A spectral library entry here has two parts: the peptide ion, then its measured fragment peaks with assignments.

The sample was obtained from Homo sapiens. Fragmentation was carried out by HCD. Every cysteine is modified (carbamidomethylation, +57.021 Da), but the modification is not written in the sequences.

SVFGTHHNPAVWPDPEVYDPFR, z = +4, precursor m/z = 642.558
102.056 = 3 [immonium E]
104.054 = 3
110.072 = 2 [immonium H]
115.087 = 2
120.081 = 10 [immonium F]
129.102 = 2
130.066 = 6
132.081 = 2
136.076 = 17 [immonium Y]
158.093 = 2 [y1-NH3]
159.092 = 37 [immonium W]
159.113 = 26 [a2]
169.097 = 2 [b2-H2O]
170.060 = 4
175.119 = 19 [y1]
185.093 = 4 [internal PD-CO]
187.087 = 2
187.108 = 9 [b2]
199.108 = 14 [internal PE-CO]
210.124 = 4 [y3^2]
213.087 = 24 [internal PD]
217.134 = 2 [internal PF-CO]
227.103 = 31 [internal PE]
233.092 = 2
235.144 = 3
245.129 = 3 [internal PF]
251.103 = 2 [internal YD-CO]
256.145 = 3
268.165 = 2 [internal PAV]
279.097 = 2 [internal YD]
286.156 = 3 [internal VW]
305.161 = 3 [y2-NH3]
310.141 = 2 [internal PDP]
326.173 = 6 [internal PEV]
342.130 = 2 [internal DPE]
364.130 = 2
382.140 = 8
396.184 = 2
399.168 = 14 [internal WPD]
401.232 = 3 [y3-H2O]
402.215 = 9 [y3-NH3]
411.190 = 2
417.706 = 3
419.241 = 100 [y3]
431.701 = 6 [b8-H2O^2]
439.184 = 9 [internal PDPE]
440.707 = 9 [b8^2]
475.232 = 2
476.303 = 8
481.237 = 5
489.234 = 9 [b9^2]
502.746 = 3 [y8-H2O^2]
510.755 = 12
515.746 = 2 [b10-H2O^2]
516.249 = 2 [b10-H2O^2 13C]
517.244 = 3 [y4-NH3]
524.753 = 35 [b10^2]
534.269 = 12 [y4]
552.277 = 2
560.290 = 8
565.282 = 2 [b11-H2O^2]
574.286 = 25 [b11^2]
604.263 = 3 [internal PEVYD]
625.250 = 4
625.365 = 3
626.264 = 2
629.299 = 2 [b6]
632.317 = 3
645.331 = 5
653.326 = 3
666.325 = 2 [internal PAVWPD]
667.327 = 10 [b12^2]
680.312 = 2 [y5-NH3]
689.353 = 3
694.307 = 5
697.332 = 32 [y5]
705.368 = 2
715.346 = 3
733.364 = 5
738.369 = 2 [a7]
766.369 = 5 [b7]
773.366 = 5 [b14^2]
796.401 = 27 [y6]
814.403 = 2
852.415 = 2 [a8]
862.400 = 4 [b8-H2O]
880.408 = 19 [b8]
886.414 = 2 [b16^2]
907.434 = 5 [y7-H2O]
925.446 = 9 [y7]
933.454 = 2
961.467 = 7
1020.499 = 2 [a10]
1022.497 = 17 [y8]
1048.500 = 9 [b10]
1061.581 = 3
1119.570 = 6 [a11]
1147.566 = 31 [b11]
1305.656 = 3 [a12]
1333.643 = 10 [b12]
Est. probability: 0.99

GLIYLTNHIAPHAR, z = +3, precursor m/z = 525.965
110.072 = 2 [immonium H]
136.076 = 8 [immonium Y]
143.118 = 38 [a2]
171.113 = 21 [b2]
175.119 = 2 [y1]
199.181 = 1
239.176 = 6
240.638 = 3 [y4^2]
246.157 = 1 [y2]
249.160 = 17 [internal IY-CO]
258.146 = 1
277.155 = 11 [internal IY]
284.198 = 16 [b3]
353.158 = 3 [internal TNH]
401.229 = 6 [y7^2]
431.567 = 3 [y11^3]
447.263 = 4 [b4]
458.250 = 5 [y8^2]
466.243 = 5 [internal LTNH]
469.263 = 8 [y12^3]
469.595 = 8 [y12^3 13C]
480.269 = 26 [y4]
480.337 = 1
500.263 = 3 [y9-NH3^2]
508.774 = 18 [y9^2]
537.280 = 1
551.306 = 29 [y5]
556.310 = 3 [y10-H2O^2]
556.810 = 4 [y10-H2O^2 13C]
565.316 = 50 [y10^2]
629.308 = 4
637.848 = 1 [y11-H2O^2]
638.338 = 9 [y11-NH3^2]
639.332 = 3
646.848 = 100 [y11^2]
650.362 = 1
664.390 = 14 [y6]
694.385 = 1 [y12-H2O^2]
694.882 = 6 [y12-NH3^2]
703.390 = 40 [y12^2]
703.891 = 46 [y12^2 13C]
714.401 = 1
742.391 = 6
801.450 = 7 [y7]
813.428 = 6
855.475 = 1
915.492 = 3 [y8]
926.510 = 1
927.496 = 1
1016.542 = 3 [y9]
Est. probability: 0.99

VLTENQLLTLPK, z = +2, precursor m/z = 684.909
101.072 = 7 [immonium Q]
102.056 = 5 [immonium E]
110.072 = 11
120.081 = 20
129.103 = 32 [y1-H2O]
130.087 = 8 [y1-NH3]
136.076 = 14
141.103 = 3
143.118 = 7
147.113 = 20 [y1]
157.134 = 4
159.092 = 4
169.097 = 5
171.113 = 10
175.119 = 10
185.092 = 4
185.129 = 3
185.165 = 100 [a2]
186.124 = 4
187.145 = 15 [internal LT-CO]
197.129 = 6 [internal LT-H2O]
199.181 = 9 [internal LL-CO]
201.124 = 5
203.103 = 15 [internal TE-CO]
213.088 = 5 [internal TE-H2O]
213.160 = 56 [b2]
215.139 = 18 [internal LT]
225.098 = 3
226.155 = 11 [y2-H2O]
227.176 = 6 [internal LL]
231.098 = 15 [internal TE]
235.144 = 3
239.095 = 4
243.109 = 8 [internal NQ]
243.134 = 4
244.166 = 96 [y2]
270.182 = 5
272.173 = 10
286.176 = 7
295.144 = 5
296.197 = 7 [b3-H2O]
314.208 = 11 [b3]
326.171 = 4
341.219 = 4
345.141 = 4 [internal TEN]
355.071 = 5
356.193 = 6 [internal NQL]
357.250 = 22 [y3]
359.029 = 11
425.240 = 4 [b4-H2O]
429.089 = 6
458.298 = 25 [y4]
469.278 = 4 [internal NQLL]
473.200 = 6 [internal TENQ]
552.315 = 7
568.274 = 4
569.257 = 3
570.324 = 7 [y10-NH3^2]
571.382 = 22 [y5]
586.284 = 8
626.370 = 6 [y11-H2O^2]
644.374 = 3
646.370 = 4
664.332 = 4
665.397 = 4
668.327 = 5 [b6-NH3]
669.329 = 5
675.906 = 6 [precursor-H2O^2]
681.358 = 7
682.346 = 4
699.369 = 6
730.214 = 4
757.451 = 8
764.390 = 5
765.389 = 5
782.406 = 11
794.438 = 4
800.419 = 4
812.526 = 12 [y7]
828.495 = 12
858.273 = 7
877.483 = 4
878.471 = 5
886.487 = 4
895.493 = 10
909.541 = 4 [y8-NH3]
913.508 = 10
926.569 = 37 [y8]
941.580 = 5
971.359 = 7
1038.592 = 4 [y9-NH3]
1042.625 = 4
1055.612 = 23 [y9]
1129.662 = 15
1139.644 = 4
1143.584 = 4
1155.478 = 6
1156.660 = 58 [y10]
1242.742 = 5
1269.751 = 3 [y11]
Est. probability: 0.99

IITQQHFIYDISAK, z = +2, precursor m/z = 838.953
111.183 = 5
113.477 = 6
115.986 = 5
129.103 = 9 [y1-H2O]
130.086 = 6 [y1-NH3]
142.375 = 6
147.113 = 16 [y1]
155.668 = 7
173.091 = 7
199.181 = 15 [a2]
200.140 = 7 [y2-H2O]
218.150 = 7 [y2]
222.360 = 9
227.175 = 22 [b2]
305.182 = 49 [y3]
418.267 = 69 [y4]
512.611 = 11
533.941 = 14
534.014 = 11
545.738 = 11
553.346 = 100
696.362 = 20 [y6]
721.399 = 15 [b6]
773.254 = 13
810.444 = 12
854.242 = 12
868.453 = 18
872.127 = 12
956.514 = 52 [y8]
957.506 = 15
1093.572 = 40 [y9]
1259.639 = 41 [b10]
1260.665 = 18
Est. probability: 0.99